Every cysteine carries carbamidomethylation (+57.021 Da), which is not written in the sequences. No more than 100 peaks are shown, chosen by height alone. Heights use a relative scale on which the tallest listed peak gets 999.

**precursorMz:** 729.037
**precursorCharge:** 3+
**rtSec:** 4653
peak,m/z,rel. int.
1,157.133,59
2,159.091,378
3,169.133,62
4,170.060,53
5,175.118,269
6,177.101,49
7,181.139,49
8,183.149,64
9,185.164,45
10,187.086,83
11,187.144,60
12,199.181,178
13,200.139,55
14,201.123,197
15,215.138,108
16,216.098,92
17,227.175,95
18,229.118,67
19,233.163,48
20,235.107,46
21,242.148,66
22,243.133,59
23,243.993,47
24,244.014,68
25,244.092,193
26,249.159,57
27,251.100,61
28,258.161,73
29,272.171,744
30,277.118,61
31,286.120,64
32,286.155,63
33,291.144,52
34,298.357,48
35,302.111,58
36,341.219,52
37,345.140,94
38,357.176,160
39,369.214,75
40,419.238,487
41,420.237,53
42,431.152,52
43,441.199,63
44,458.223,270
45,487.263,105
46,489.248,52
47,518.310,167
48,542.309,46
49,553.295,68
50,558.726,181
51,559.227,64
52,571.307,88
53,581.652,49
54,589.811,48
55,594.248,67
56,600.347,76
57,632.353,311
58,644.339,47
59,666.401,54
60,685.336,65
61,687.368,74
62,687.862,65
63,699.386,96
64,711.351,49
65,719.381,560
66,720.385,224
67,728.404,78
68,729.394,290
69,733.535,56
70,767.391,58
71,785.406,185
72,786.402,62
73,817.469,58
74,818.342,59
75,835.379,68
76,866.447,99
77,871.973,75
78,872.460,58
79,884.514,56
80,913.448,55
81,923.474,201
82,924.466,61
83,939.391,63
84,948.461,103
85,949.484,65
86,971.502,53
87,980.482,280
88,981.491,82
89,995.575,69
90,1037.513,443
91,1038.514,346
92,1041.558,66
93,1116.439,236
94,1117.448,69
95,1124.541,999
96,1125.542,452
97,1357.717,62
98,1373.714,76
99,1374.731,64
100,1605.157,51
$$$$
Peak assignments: 175.118 is y1, 272.171 is y2, 419.238 is y3, 518.310 is y4, 632.353 is y5, 719.381 is y6, 866.447 is y7, 923.474 is y8, 980.482 is y9, 1037.513 is y10, 1124.541 is y11, 215.138 is b2, 458.223 is b4, 571.307 is b5, 785.406 is b7, 948.461 is b8, 441.199 is b4-NH3, 553.295 is b5-H2O, 767.391 is b7-H2O, 187.144 is a2, 201.123 is internal IS, 216.098 is internal TN, 235.107 is internal FS, 243.133 is internal EI, 244.092 is internal NE, 345.140 is internal TNE, 357.176 is internal NEI, 420.237 is y3 M+1, 720.385 is y6 M+1, 981.491 is y9 M+1, 1038.514 is y10 M+1, 1125.542 is y11 M+1
Candidates, best first:
1) ITNEIVDYISGGGFSNVFPR, confident
Mods: none; Formula: C99H149N25O31; Protein: Tripeptidyl-peptidase 1 (TPP1, O14773); Position in protein: 399-418; Neutral mass: 2184.089 Da

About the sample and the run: Species of origin: Homo sapiens. Sample conditions: strain: HCA2-hTert; material: primary fibroblasts; genotype: ATG7 knockout; treatment: heavy SILAC labeling (13C6 Arg, 13C6 Lys); time: 2 days of labeling; medium: SILAC MEM with 15% dialyzed FBS; setting: confluent quiescent culture. Fragmentation was carried out by HCD.